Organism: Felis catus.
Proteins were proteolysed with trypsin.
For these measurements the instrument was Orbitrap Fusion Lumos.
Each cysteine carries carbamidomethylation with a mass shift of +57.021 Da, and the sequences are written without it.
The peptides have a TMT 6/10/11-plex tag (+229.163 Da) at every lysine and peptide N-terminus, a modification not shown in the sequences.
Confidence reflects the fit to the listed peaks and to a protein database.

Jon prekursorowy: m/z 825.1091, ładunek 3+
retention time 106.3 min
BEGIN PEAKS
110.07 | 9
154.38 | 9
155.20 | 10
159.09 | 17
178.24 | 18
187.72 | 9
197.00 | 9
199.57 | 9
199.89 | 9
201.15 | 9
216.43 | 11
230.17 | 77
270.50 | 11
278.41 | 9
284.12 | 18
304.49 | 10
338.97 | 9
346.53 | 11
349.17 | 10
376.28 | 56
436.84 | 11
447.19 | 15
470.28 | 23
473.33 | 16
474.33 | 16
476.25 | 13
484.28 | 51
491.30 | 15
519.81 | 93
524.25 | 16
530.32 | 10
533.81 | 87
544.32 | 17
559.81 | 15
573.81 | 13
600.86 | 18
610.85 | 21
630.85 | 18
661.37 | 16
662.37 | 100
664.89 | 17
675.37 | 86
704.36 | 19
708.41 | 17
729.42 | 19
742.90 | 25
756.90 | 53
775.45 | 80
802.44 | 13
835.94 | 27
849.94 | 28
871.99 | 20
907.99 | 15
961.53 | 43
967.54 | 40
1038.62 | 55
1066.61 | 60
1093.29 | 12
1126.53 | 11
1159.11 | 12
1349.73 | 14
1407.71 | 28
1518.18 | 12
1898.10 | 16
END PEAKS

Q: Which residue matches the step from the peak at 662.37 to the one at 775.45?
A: Here the gap is 113.08, a match for leucine or isoleucine (L/I) with its residue mass of 113.08.

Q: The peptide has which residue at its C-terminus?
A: K, lysine.

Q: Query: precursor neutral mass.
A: First m/z − 1.00728, then × 3: 2472.305 Da.

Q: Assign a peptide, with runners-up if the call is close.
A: KYCGVPGEYWLGNDK
How sure: confident

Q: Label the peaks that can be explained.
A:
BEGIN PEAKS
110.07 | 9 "unknown"
154.38 | 9 "unknown"
155.20 | 10 "unknown"
159.09 | 17 "imm(W)"
178.24 | 18 "unknown"
187.72 | 9 "unknown"
197.00 | 9 "unknown"
199.57 | 9 "unknown"
199.89 | 9 "unknown"
201.15 | 9 "unknown"
216.43 | 11 "unknown"
230.17 | 77 "tag ion"
270.50 | 11 "unknown"
278.41 | 9 "unknown"
284.12 | 18 "int PGE"
304.49 | 10 "unknown"
338.97 | 9 "unknown"
346.53 | 11 "unknown"
349.17 | 10 "unknown"
376.28 | 56 "y(1)"
436.84 | 11 "unknown"
447.19 | 15 "int PGEY"
470.28 | 23 "unknown"
473.33 | 16 "unknown"
474.33 | 16 "unknown"
476.25 | 13 "unknown"
484.28 | 51 "b(4)++"
491.30 | 15 "y(2)"
519.81 | 93 "unknown"
524.25 | 16 "unknown"
530.32 | 10 "unknown"
533.81 | 87 "b(5)++"
544.32 | 17 "unknown"
559.81 | 15 "unknown"
573.81 | 13 "unknown"
600.86 | 18 "unknown"
610.85 | 21 "b(7)++"
630.85 | 18 "unknown"
661.37 | 16 "unknown"
662.37 | 100 "y(4)"
664.89 | 17 "unknown"
675.37 | 86 "b(8)++"
704.36 | 19 "y(10)++"
708.41 | 17 "unknown"
729.42 | 19 "unknown"
742.90 | 25 "unknown"
756.90 | 53 "b(9)++"
775.45 | 80 "y(5)"
802.44 | 13 "unknown"
835.94 | 27 "unknown"
849.94 | 28 "b(10)++"
871.99 | 20 "unknown"
907.99 | 15 "unknown"
961.53 | 43 "y(6)"
967.54 | 40 "b(4)"
1038.62 | 55 "a(5)"
1066.61 | 60 "b(5)"
1093.29 | 12 "unknown"
1126.53 | 11 "unknown"
1159.11 | 12 "unknown"
1349.73 | 14 "b(8)"
1407.71 | 28 "y(10)"
1518.18 | 12 "unknown"
1898.10 | 16 "unknown"
END PEAKS

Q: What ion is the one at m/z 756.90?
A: That peak, m/z 756.90, is b(9)++: the first 9 residues (KYCGVPGEY), charge 2+.